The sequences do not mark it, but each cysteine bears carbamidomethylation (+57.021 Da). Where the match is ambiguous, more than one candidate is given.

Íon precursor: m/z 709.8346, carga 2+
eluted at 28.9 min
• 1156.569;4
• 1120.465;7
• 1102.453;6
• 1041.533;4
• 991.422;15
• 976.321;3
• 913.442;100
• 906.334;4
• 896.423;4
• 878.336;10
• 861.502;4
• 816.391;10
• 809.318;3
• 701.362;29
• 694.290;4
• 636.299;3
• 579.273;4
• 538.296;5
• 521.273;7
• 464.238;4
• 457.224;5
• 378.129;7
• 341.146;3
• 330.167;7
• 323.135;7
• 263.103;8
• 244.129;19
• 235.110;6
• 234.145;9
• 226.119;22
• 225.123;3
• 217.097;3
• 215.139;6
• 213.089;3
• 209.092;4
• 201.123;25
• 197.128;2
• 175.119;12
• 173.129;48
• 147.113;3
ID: FDDKPDYSYLR
Confidence: 99%
Other contenders: nothing close
Elemental formula: C65H91N15O21
Calculated monoisotopic mass: 1417.6514 Da
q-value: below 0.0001
Measured neutral mass: 1417.655 Da
Residues the ladder does not order: S8-L10
Matched peaks:
  175.119 y1
  213.089 internal PD
  235.110 a2
  244.129 internal DK
  263.103 b2
  378.129 b3
  457.224 y7(2+)
  521.273 y8(2+)
  538.296 y4
  636.299 y10(2+)
  701.362 y5
  816.391 y6
  896.423 y7-17
  913.442 y7
  1041.533 y8
  1156.569 y9

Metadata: The sample was taken from Homo sapiens. Sample details: strain: HEK293T; material: cells; genotype: overexpression of GFP-USF2; treatment: GFP-Trap pull-down (bait GFP-USF2); extract: GFP-Trap eluate. Protease for the digest: trypsin. Spectra from Orbitrap Exploris 240, fragmentation method HCD.